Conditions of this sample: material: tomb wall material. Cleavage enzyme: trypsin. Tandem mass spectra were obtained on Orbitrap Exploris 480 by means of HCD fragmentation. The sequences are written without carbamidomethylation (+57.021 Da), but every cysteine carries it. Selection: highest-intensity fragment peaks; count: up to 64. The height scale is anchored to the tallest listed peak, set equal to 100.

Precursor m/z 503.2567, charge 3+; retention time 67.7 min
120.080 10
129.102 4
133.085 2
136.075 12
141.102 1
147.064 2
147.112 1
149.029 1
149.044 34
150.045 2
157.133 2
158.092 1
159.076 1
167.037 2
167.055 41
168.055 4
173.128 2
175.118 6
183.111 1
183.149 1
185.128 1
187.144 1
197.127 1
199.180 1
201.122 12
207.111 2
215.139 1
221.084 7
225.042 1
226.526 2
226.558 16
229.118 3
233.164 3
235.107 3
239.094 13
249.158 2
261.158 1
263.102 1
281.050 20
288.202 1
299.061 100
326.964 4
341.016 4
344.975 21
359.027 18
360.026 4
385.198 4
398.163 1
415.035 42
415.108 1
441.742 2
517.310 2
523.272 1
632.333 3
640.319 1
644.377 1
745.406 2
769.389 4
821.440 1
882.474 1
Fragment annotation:
175.12  y1
288.20  y2
517.31  y4
632.33  y5
769.39  y6
385.20  y6²⁺
882.47  y7
441.74  y7²⁺
523.27  y8²⁺
640.32  y10²⁺
229.12  b2
158.09  y1-NH3
201.12  a2
136.08  imm(Y)
Candidates, best first:
#1 DLYAYLHDQTLR [0.90]
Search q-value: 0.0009; Measured neutral mass: 1506.748 Da; Residues whose order the peaks leave open: D1-L2, Y3-A4, Q9-T10